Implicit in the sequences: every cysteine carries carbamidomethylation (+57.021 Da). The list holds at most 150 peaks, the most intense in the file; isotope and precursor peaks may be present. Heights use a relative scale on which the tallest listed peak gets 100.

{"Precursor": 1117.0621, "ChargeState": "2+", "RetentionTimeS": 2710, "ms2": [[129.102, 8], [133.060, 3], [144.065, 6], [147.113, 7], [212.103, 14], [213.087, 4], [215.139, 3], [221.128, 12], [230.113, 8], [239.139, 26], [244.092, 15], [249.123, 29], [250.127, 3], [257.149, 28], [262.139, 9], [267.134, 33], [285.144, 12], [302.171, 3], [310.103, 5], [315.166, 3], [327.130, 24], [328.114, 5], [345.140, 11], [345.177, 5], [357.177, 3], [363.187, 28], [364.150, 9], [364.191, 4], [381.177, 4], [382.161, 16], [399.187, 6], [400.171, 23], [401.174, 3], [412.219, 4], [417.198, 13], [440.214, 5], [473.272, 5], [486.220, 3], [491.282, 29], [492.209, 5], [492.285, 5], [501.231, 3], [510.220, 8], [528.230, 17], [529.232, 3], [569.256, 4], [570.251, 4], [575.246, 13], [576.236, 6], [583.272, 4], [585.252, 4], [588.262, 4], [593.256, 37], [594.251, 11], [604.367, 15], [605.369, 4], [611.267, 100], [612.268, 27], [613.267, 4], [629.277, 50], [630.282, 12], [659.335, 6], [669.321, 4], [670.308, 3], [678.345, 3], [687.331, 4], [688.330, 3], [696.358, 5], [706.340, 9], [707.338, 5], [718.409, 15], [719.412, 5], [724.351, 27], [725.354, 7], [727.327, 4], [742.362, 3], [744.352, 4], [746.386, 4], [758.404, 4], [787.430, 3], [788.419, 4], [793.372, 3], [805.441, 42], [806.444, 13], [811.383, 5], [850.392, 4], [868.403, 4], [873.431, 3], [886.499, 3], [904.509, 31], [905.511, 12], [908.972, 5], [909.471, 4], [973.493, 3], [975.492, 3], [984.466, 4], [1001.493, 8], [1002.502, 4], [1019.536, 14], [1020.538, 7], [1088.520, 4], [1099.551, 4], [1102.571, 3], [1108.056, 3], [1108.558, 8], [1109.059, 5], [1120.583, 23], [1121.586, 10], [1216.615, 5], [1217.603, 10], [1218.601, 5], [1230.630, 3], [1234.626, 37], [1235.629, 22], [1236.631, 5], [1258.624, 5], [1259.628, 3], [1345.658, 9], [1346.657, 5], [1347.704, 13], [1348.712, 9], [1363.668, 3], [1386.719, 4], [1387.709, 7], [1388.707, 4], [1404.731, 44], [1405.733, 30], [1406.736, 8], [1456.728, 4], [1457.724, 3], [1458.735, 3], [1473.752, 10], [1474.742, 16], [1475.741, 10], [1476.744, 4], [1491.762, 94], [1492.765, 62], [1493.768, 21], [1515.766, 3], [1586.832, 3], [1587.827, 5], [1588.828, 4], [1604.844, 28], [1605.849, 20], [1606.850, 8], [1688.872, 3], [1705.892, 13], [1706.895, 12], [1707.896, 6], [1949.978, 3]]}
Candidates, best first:
* (ac)-ELDQTISGLNTDVSNLKTDK (confidence 85%)
Elemental formula: C93H157N25O38
Mass error: -1.1 ppm
Backbone bonds with an ion: 18 of 19
Measured neutral mass: 2232.110 Da
Assignments:
611.267  b5-H2O
1491.762  y14
1492.765  y14 isotope
629.277  b5
1404.731  y13
805.441  y7
1234.626  y11
267.134  b2-H2O
904.509  y8
1405.733  y13 isotope
491.282  y4
363.187  y3
1604.844  y15
257.149  a2
612.268  b5-H2O isotope
724.351  b6-H2O
327.130  internal DQT-H2O
1120.583  y10
400.171  b3
1235.629  y11 isotope
1493.768  y14 2nd isotope
1605.849  y15 isotope
528.230  b4
1474.742  y14-NH3
382.161  b3-H2O
604.367  y5
718.409  y6
244.092  internal DQ
212.103  internal QT-H2O
1019.536  y9
806.444  y7 isotope
1347.704  y12
1705.892  y16
285.144  b2
905.511  y8 isotope
630.282  b5 isotope
1706.895  y16 isotope
345.140  internal DQT
1121.586  y10 isotope
1475.741  y14-NH3 isotope
1473.752  y14-H2O
1217.603  y11-NH3
1348.712  y12 isotope
262.139  y2
129.102  y1-H2O
1406.736  y13 2nd isotope
510.220  b4-H2O
230.113  internal QT
1606.850  y15 2nd isotope
1108.558  prec-NH3++
147.113  y1
725.354  b6-H2O isotope
1387.709  y13-NH3
1020.538  y9 isotope
144.065  a1
1707.896  y16 2nd isotope
345.177  y3-H2O
1216.615  y11-H2O
1109.059  prec-NH3++ isotope
908.972  y17-NH3++
473.272  y4-H2O
1587.827  y15-NH3
492.285  y4 isotope
1236.631  y11 2nd isotope
811.383  b7-H2O
719.412  y6 isotope
1218.601  y11-NH3 isotope
613.267  b5-H2O 2nd isotope
364.191  y3 isotope
1388.707  y13-NH3 isotope
868.403  b8-H2O
1588.828  y15-NH3 isotope
1386.719  y13-H2O
909.471  y17-NH3++ isotope
605.369  y5 isotope
746.386  y14++
788.419  y7-NH3
1476.744  y14-NH3 2nd isotope
742.362  b6
1688.872  y16-NH3
886.499  y8-H2O
315.166  internal SNL
357.177  internal LDQ
302.171  internal TIS
401.174  b3 isotope
1108.056  prec-H2O++
787.430  y7-H2O
215.139  internal TI
529.232  b4 isotope
1586.832  y15-H2O
1102.571  y10-H2O

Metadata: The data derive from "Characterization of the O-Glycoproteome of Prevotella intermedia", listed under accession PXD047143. This one is from Prevotella intermedia ATCC 25611 = DSM 20706. Conditions of this sample: strain: ATCC 25611. Digested with trypsin. Instrument = Orbitrap Fusion Lumos.